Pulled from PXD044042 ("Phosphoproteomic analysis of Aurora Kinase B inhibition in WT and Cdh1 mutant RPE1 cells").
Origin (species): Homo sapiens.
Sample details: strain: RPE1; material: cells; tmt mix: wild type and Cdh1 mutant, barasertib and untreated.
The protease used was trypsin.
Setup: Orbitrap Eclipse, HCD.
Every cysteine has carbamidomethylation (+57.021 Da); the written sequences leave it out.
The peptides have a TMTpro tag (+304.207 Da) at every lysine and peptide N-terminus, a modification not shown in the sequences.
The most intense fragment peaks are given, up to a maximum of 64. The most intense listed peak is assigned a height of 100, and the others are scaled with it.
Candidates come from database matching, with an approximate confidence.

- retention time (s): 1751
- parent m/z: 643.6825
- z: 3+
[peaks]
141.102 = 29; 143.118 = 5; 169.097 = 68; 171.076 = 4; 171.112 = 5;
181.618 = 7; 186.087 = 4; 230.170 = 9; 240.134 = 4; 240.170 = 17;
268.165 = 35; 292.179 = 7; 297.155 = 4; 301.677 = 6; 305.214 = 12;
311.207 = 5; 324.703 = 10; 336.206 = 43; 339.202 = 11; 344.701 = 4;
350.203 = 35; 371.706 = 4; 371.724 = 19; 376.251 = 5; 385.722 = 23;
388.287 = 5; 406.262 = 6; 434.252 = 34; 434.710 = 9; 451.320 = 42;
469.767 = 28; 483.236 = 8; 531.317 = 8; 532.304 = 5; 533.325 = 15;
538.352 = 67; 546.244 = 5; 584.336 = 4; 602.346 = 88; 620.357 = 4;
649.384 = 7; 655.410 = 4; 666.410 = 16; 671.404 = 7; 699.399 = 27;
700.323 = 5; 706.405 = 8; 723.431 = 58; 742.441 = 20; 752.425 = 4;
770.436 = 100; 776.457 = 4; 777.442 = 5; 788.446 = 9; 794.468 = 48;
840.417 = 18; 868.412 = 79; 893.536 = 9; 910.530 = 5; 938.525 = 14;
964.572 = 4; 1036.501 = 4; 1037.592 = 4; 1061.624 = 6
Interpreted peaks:
451.320  y1
538.352  y2
666.410  y3
723.431  y4
794.468  y5
893.536  y6
964.572  y7
1061.624  y8
531.317  y8²⁺
434.252  b1
533.325  b2
700.323  b3
868.412  b5
1036.501  b7
649.384  y3-NH3
324.703  y3-H2O²⁺
706.405  y4-NH3
776.457  y5-H2O
777.442  y5-NH3
602.346  b3-H3PO4
699.399  b4-H3PO4
770.436  b5-H3PO4
938.525  b7-H3PO4
1037.592  b8-H3PO4
406.262  a1
840.417  a5
141.102  int. PA-CO
143.118  int. AV-CO
169.097  int. PA
171.112  int. AV
186.087  int. GQ
240.134  int. APA
268.165  int. PAV
339.202  int. APAV
305.214  whole tag
Best match: EVS[+79.9663]PAPAVAGQSK - 0.99
Formula: C69[13C]14H140N17[15N]4O28P; Theoretical neutral mass: 1928.0265 Da; Error: -0.4 ppm; Backbone bonds with an ion: 11 of 12; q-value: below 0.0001; Precursor neutral mass: 1928.026 Da